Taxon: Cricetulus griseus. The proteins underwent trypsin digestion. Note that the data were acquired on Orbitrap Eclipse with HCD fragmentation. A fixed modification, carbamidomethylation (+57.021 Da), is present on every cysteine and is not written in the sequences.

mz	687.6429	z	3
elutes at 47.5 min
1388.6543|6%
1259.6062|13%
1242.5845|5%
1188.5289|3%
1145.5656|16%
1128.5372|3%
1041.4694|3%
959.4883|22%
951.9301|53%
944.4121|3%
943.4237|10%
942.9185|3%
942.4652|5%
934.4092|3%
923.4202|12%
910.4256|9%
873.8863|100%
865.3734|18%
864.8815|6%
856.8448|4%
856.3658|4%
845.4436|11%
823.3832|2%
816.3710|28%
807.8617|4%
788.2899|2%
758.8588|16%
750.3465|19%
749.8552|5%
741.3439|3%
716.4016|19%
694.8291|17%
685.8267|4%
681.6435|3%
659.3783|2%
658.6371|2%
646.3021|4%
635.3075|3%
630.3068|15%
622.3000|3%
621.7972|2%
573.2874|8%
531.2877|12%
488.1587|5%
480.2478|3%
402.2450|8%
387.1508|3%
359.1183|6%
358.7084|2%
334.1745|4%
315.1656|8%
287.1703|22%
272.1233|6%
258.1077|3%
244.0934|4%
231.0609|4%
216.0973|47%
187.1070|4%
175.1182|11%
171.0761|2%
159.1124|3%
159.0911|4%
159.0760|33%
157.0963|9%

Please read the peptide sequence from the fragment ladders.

The precursor m/z of 687.6429 at charge 3+ translates to a neutral mass of 2059.907 Da.

The y-ion series, read from the C-terminus, with a start of 19.018 (water plus a proton):
y1 175.1182: +156.1004 = R
y3 402.2450: +227.1268 = a gap that fits A + R, or L/I + N, or Q + V (order open)
y4 531.2877: +129.0427 = E
y5 659.3783: +128.0906 = K
y6 716.4016: +57.0233 = G
y7 845.4436: +129.0420 = E
y8 959.4883: +114.0447 = N
y9 1145.5656: +186.0773 = W
y10 1259.6062: +114.0406 = N
y11 1388.6543: +129.0481 = E
Beyond the last y ion, up to the whole peptide (MH+): 672.26 = a gap that this step does not resolve

b series, N-terminal residue first, counted from a proton (1.007):
b2 159.0760: +158.0687 = a gap that fits A + S, or G + T (order open)
b3 216.0973: +57.0213 = G
b4 315.1656: +99.0683 = V

Between the cleavages of b 315.1656 and y 1388.6543, by the precursor mass: 358.10 = a gap that this step does not resolve

Putting the steps together: [gap 158.0687]GV[gap 358.10]ENWNEGKE[gap 227.1268]R. This is not a full sequence.

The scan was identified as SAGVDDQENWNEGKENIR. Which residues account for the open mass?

SA weighs 158.069, for the gap of 158.0687.
DDQ weighs 358.112, for the gap of 358.10.
NI weighs 227.127, for the gap of 227.1268.
The whole peptide comes to 2059.920 Da, against 2059.907 measured.

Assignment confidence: 99%
Assignments: y14(2+) at 873.8863 | y16(2+) at 951.9301 | b3 at 216.0973 | b2 at 159.0760 | y13(2+) at 816.3710 | a4 at 287.1703 | y8 at 959.4883 | y6 at 716.4016 | y12-NH3(2+) at 750.3465 | y14-NH3(2+) at 865.3734 | y11(2+) at 694.8291 | y12(2+) at 758.8588 | y9 at 1145.5656 | y10(2+) at 630.3068 | y10 at 1259.6062 | y15(2+) at 923.4202 | y4 at 531.2877 | y1 at 175.1182 | y7 at 845.4436 | y16-NH3(2+) at 943.4237 | GV internal at 157.0963 | y3 at 402.2450 | y9(2+) at 573.2874 | b4 at 315.1656 | GVD internal at 272.1233 | y14-H2O(2+) at 864.8815 | y11 at 1388.6543 | DDQ internal at 359.1183 | DDQE internal at 488.1587 | y8-NH3 at 942.4652 | y12-H2O(2+) at 749.8552 | y10-NH3 at 1242.5845 | DQ internal at 244.0934 | immonium W at 159.0911 | DD internal at 231.0609 | y11-H2O(2+) at 685.8267 | y13-NH3(2+) at 807.8617 | y16-H2O(2+) at 942.9185 | y8(2+) at 480.2478 | p-H2O(3+) at 681.6435 | GVDD internal at 387.1508 | y10-NH3(2+)+i at 622.3000 | QE internal at 258.1077 | y9-NH3 at 1128.5372 | y5 at 659.3783 | y10-NH3(2+) at 621.7972 | y6(2+) at 358.7084 | y17(3+) at 658.6371